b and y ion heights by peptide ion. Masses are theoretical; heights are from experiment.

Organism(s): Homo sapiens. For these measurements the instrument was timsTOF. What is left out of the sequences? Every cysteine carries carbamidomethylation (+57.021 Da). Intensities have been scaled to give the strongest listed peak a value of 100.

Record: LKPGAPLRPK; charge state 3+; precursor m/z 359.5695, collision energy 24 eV
(305.705,34) = y5 2+
(341.224,21) = y6 2+
(400.267,32) = y3
(418.261,27) = y8 2+
(482.309,21) = y9 2+
(513.351,25) = y4
(610.404,100) = y5
(681.441,21) = y6
(738.462,71) = y7
(835.515,25) = y8

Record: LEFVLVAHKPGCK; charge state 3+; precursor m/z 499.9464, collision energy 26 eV
(243.134,7) = b2
(363.689,5) = y6 2+
(364.165,6) = y3
(390.202,9) = b3
(399.208,11) = y7 2+
(448.742,17) = y8 2+
(461.218,32) = y4
(489.271,8) = b4
(505.284,29) = y9 2+
(554.818,28) = y10 2+
(589.313,15) = y5
(602.355,4) = b5
(628.353,100) = y11 2+
(692.874,27) = y12 2+
(726.372,12) = y6
(797.409,29) = y7
(896.477,18) = y8
(1009.561,8) = y9
(1108.630,5) = y10

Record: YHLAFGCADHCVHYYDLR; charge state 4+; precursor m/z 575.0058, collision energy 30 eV
(288.203,32) = y2
(403.230,32) = y3
(414.214,29) = b3
(485.251,31) = b4
(566.293,22) = y4
(666.766,44) = b11 2+
(689.341,27) = b6
(724.822,43) = y11 2+
(729.357,100) = y5
(804.838,33) = y12 2+
(906.883,29) = y14 2+
(942.401,36) = y15 2+
(965.484,19) = y7
(1125.515,30) = y8
(1431.593,27) = b12

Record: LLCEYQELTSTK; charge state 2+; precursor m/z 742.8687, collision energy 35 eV
(335.193,78) = y3
(387.206,69) = b3
(436.240,100) = y4
(516.249,59) = b4
(549.324,34) = y5
(678.367,84) = y6
(806.425,59) = y7
(807.371,80) = b6
(936.413,54) = b7
(969.489,73) = y8
(1049.497,67) = b8
(1098.531,67) = y9
(1258.562,59) = y10

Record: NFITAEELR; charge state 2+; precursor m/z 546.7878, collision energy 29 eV
(262.119,88) = b2
(288.203,44) = y2
(476.250,30) = b4
(546.288,21) = y4
(547.287,21) = b5
(617.325,42) = y5
(718.373,97) = y6
(831.457,100) = y7

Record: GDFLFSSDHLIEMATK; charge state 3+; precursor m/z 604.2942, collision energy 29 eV
(471.758,94) = y8 2+
(572.787,72) = y10 2+
(579.281,65) = y5
(580.277,41) = b5
(616.303,88) = y11 2+
(616.801,51) = b11 2+
(681.322,53) = b12 2+
(689.837,54) = y12 2+
(692.365,53) = y6
(746.379,73) = y13 2+
(805.449,47) = y7
(819.913,100) = y14 2+
(1119.510,6) = b10
(1232.595,23) = b11

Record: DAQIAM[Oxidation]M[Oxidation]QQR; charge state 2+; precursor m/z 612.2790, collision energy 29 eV
(315.130,47) = b3
(428.214,60) = b4
(578.271,50) = y4
(725.307,73) = y5
(796.344,45) = y6
(909.428,100) = y7
(1037.487,37) = y8

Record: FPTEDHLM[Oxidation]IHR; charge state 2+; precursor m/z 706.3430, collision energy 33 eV
(475.219,64) = b4
(572.297,52) = y4
(685.381,100) = y5
(822.440,36) = y6
(937.467,41) = y7
(1066.510,63) = y8
(1100.508,42) = b9
(1167.557,54) = y9
(1237.567,27) = b10